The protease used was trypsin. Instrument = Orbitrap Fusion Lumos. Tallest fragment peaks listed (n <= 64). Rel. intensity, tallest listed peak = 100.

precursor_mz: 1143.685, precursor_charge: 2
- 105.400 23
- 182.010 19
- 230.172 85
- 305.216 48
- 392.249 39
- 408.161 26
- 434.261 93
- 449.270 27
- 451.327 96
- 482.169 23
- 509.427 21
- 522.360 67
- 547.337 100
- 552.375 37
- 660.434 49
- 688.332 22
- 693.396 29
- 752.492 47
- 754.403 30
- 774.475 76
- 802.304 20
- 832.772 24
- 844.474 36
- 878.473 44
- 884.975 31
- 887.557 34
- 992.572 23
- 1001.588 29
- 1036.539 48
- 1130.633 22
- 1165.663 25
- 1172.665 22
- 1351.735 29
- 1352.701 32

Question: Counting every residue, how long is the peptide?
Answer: Number of residues: 15.

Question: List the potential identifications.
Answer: [+304.2071]-ELINLNYIGTVSLTK[+304.2071]
Confidence: almost certain
Not ruled out: none close

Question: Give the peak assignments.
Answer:
ion	m/z
b(2)	547.34
y(1)	451.33
b(1)	434.26
b(4)	774.48
b(3)	660.43
cleaved tag	305.22
y(4)	752.49
y(2)	552.38
b(5)	887.56
b(6)	1001.59

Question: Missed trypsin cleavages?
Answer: Zero.

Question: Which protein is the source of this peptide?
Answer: Dehydrogenase/reductase SDR family member 7 (Dhrs7, Q9CXR1), residues 157 to 171.

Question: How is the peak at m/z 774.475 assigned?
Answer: m/z 774.475: b(4), the first 4 residues (ELIN), charge 1+.